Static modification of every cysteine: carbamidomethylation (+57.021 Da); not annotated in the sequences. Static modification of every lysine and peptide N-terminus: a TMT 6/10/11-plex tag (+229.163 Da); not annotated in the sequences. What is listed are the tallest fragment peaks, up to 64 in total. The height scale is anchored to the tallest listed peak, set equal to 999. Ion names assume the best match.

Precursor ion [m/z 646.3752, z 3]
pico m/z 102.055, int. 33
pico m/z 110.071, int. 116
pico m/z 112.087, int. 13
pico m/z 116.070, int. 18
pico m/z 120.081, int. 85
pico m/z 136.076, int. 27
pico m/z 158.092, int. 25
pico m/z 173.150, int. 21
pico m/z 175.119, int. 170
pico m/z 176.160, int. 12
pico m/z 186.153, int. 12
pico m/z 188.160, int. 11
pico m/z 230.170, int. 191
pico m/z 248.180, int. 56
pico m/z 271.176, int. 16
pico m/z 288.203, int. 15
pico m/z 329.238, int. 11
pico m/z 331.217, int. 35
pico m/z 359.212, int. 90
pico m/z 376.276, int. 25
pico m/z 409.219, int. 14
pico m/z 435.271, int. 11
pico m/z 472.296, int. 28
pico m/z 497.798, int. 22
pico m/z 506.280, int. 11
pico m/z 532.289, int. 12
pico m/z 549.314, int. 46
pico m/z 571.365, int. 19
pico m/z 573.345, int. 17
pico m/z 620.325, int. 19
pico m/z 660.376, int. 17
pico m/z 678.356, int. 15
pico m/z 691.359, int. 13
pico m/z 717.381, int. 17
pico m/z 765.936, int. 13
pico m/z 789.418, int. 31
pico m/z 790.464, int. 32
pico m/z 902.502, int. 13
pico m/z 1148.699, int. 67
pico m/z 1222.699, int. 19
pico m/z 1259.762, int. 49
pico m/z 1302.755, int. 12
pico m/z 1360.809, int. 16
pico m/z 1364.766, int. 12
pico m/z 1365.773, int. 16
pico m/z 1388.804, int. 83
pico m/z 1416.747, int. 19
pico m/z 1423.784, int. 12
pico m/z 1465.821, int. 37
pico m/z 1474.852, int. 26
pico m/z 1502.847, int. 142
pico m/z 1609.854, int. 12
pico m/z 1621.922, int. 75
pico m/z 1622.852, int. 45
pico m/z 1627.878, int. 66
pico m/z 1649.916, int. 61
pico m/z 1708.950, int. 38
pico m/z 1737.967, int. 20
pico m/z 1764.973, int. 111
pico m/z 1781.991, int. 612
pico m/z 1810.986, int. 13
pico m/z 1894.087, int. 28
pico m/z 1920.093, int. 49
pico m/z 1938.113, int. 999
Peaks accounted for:
175.12,y1
288.20,y2
435.27,y3
549.31,y4
678.36,y5
1148.70,y7
1364.77,y9
1465.82,y10
359.21,b1
472.30,b2
573.35,b3
660.38,b4
789.42,b5
902.50,b6
1259.76,b7
1388.80,b8
1502.85,b9
1649.92,b10
158.09,y1-NH3
271.18,y2-NH3
532.29,y4-NH3
331.22,a1
1360.81,a8
1474.85,a9
1621.92,a10
102.06,immonium E
112.09,immonium R-NH3
120.08,immonium F
230.17,cleaved tag
1365.77,y9 13C
Top hit: ELTSELKENFIR
Reliability: 0.99
Close rivals: none
Mods: only the fixed ones
Formula: C81[13C]8H147N19[15N]2O26
Theoretical neutral mass: 1936.1035 Da
Backbone bonds with an ion: 11 of 11
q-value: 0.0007
Measured neutral mass: 1936.104 Da
Residues the ladder does not order: none

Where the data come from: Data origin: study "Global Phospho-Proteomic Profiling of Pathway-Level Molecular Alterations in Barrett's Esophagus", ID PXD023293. The sample was obtained from Homo sapiens. Recorded for this sample: material: esophageal biopsy; multiplexed: Barrett's esophagus, paired adjacent normal and non-Barrett's control biopsies. Digestion protease: trypsin. These spectra were measured on Q Exactive HF-X. The peak lists were processed by MaxQuant, which moves fragments of known charge to their 1+ m/z.